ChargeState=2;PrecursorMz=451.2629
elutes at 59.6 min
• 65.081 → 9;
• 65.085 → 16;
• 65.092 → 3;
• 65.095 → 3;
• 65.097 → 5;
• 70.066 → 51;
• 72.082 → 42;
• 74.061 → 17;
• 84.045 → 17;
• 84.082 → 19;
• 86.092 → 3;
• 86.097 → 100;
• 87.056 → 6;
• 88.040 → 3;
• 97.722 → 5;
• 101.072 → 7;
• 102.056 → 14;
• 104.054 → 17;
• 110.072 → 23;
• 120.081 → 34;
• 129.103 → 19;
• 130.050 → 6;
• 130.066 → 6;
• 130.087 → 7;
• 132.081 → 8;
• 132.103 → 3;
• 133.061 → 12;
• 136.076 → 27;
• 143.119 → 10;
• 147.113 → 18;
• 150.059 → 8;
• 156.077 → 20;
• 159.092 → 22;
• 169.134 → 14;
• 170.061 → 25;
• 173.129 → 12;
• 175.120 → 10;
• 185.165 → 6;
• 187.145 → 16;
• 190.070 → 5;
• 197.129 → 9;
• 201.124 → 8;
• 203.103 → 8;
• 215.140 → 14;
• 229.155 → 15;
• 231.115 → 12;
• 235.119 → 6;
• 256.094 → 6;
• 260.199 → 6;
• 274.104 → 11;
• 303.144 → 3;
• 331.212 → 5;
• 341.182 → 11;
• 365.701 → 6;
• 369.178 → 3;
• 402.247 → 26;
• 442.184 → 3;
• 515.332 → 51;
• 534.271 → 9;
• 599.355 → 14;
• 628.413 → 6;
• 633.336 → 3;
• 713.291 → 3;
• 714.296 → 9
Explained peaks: 86.10 imm L/I, 515.33 y5, 72.08 imm V, 402.25 y4, 74.06 imm T, 274.10 b3, 175.12 y1, 628.41 y6, 256.09 b3-H2O, 331.21 y3, 88.04 imm D, 369.18 b4-H2O
Possible sequences:
* GDTILAVGR (confidence 0.99)
Molecular formula: C38H68N12O13
Calculated monoisotopic mass: 900.5029 Da
Precursor mass error: +9.3 ppm
Intensity explained: 31%
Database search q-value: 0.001
Observed mass: 900.511 Da
Order taken from the database: G1-T3, V7-G8

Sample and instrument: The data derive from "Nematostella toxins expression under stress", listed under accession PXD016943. Biological source: Nematostella vectensis. The sample: material: whole polyps (3 females pooled); strain: North Carolina population; treatment: control (20 °C, normal conditions). Digestion: trypsin. The instrument in this experiment was Q Exactive; ions were fragmented by HCD.